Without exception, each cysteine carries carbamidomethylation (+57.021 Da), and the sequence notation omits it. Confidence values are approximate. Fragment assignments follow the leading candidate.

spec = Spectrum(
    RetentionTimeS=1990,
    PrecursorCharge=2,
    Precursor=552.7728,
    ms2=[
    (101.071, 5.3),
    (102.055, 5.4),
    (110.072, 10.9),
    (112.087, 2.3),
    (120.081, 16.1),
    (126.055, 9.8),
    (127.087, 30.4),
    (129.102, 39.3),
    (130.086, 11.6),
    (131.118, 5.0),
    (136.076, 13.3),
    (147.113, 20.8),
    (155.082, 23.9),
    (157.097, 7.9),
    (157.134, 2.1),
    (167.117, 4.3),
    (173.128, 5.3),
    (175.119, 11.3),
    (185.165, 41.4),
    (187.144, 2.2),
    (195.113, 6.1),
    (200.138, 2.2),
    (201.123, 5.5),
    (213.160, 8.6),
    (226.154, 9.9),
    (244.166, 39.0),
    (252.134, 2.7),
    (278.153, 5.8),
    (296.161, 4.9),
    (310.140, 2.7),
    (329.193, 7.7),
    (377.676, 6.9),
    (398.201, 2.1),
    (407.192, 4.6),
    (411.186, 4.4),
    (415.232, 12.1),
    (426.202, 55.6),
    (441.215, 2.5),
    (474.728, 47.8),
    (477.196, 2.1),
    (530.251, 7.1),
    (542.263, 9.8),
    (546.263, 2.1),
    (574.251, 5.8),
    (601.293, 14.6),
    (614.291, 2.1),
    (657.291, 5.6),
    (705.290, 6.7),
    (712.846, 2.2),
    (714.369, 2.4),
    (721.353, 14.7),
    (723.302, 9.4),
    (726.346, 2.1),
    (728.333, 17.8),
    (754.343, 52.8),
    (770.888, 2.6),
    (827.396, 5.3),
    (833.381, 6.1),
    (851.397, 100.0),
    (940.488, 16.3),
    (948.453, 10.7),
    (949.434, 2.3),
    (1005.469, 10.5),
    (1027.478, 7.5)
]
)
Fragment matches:
147.113: y1
278.153: y2
441.215: y3
542.263: y4
657.291: y5
754.343: y6
377.676: y6 2+
851.397: y7
426.202: y7 2+
948.453: y8
474.728: y8 2+
1005.469: y9
157.097: b2
827.396: b8
130.086: y1-NH3
833.381: y7-H2O
129.102: a2
226.154: a3
127.087: int GP-CO
155.082: int GP
167.117: int PP-CO
195.113: int PP
252.134: int GPP
310.140: int PPD
407.192: int PPPD
411.186: int PPDT
477.196: int PDTY
574.251: int PPDTY
705.290: int PPDTYM
136.076: imm(Y)
Interpretation: VGPPPDTYMK (0.99)
Molecular formula: C50H77N11O15S | Cleavages seen: 9 of 9 | From protein: Cleavage and polyadenylation specificity factor subunit 7 (CPSF7, Q8N684) | Measured neutral mass: 1103.531 Da | Order not fixed by the main ion series: none

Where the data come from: Species sampled: Homo sapiens. Recorded for this sample: material: peripheral blood mononuclear cells; treatment: inflammatory stimulation plus dexamethasone; extract: nuclear proteins; method: Q Exactive LC-MS/MS. Which fragmentation method? HCD.